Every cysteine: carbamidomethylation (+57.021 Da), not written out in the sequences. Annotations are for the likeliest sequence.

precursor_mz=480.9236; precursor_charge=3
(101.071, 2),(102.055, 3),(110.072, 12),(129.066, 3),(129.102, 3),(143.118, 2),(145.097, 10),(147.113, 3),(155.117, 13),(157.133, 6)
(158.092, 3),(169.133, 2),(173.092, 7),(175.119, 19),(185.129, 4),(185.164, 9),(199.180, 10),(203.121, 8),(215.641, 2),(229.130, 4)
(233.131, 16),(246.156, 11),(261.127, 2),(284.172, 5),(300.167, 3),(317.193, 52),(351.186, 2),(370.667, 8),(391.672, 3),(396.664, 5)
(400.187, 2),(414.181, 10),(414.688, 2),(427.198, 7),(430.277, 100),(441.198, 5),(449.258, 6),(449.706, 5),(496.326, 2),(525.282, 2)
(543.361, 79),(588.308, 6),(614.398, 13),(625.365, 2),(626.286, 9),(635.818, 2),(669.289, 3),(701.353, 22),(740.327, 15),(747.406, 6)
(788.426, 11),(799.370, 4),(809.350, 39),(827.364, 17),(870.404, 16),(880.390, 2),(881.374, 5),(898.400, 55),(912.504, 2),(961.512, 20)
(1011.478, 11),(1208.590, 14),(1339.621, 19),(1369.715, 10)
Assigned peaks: {"y1": 175.12, "y2": 246.16, "y3": 317.19, "y4": 430.28, "y4(2+)": 215.64, "y5": 543.36, "y6": 614.40, "y13": 1369.72, "b2": 129.07, "b6": 626.29, "b7": 740.33, "b7(2+)": 370.67, "b8": 827.36, "b8(2+)": 414.18, "b9": 898.40, "b9(2+)": 449.71, "b10": 1011.48, "y1-NH3": 158.09, "y2-NH3": 229.13, "y3-NH3": 300.17, "b8-H2O": 809.35, "b9-H2O": 880.39, "b9-NH3": 881.37, "a2": 101.07, "a8": 799.37, "a9": 870.40, "int AI-CO": 157.13, "int AI": 185.13, "imm(E)": 102.06}
Peptide matches:
- AGERPDNSAIIAAR 0.99
Formula: C59H101N21O21
Precursor error: +0.6 ppm
Cleavages seen: 10 of 13
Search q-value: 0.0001
Species: Escherichia coli
Neutral mass: 1439.749 Da
Order not shown by the fragments: E3-D6

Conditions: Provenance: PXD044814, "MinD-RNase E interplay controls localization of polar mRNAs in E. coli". The sample is from Escherichia coli. Sample conditions: strain: chi1488 (minicell-producing); material: minicells (cell poles); extract: anti-GFP pull-down of MS2-GFP-bound RNA, on-bead tryptic digest. The protease used was trypsin. For these measurements the instrument was Q Exactive Plus. Fragments with a clear isotope pattern were recalculated as singly charged ions.